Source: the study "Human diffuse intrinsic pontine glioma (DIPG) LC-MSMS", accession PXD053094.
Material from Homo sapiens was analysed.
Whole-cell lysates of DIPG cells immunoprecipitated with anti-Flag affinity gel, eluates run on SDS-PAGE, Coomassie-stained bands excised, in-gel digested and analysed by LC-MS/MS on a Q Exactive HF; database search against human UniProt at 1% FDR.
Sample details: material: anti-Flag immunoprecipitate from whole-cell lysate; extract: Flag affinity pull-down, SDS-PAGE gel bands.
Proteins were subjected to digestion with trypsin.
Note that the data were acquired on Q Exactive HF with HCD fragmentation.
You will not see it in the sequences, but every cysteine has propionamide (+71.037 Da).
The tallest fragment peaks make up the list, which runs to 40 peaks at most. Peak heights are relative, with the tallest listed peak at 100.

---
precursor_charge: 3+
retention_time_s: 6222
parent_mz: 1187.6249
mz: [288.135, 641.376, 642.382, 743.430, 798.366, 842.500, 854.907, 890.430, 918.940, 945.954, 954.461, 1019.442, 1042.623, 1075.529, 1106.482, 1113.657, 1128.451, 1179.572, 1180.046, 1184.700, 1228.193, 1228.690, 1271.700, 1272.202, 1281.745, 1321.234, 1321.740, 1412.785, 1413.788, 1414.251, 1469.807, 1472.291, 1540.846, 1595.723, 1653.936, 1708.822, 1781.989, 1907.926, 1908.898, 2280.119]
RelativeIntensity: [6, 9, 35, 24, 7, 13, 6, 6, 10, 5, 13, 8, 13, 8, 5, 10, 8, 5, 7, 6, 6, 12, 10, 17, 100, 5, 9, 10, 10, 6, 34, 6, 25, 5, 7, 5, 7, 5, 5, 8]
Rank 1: none found
Observed mass: 3559.853 Da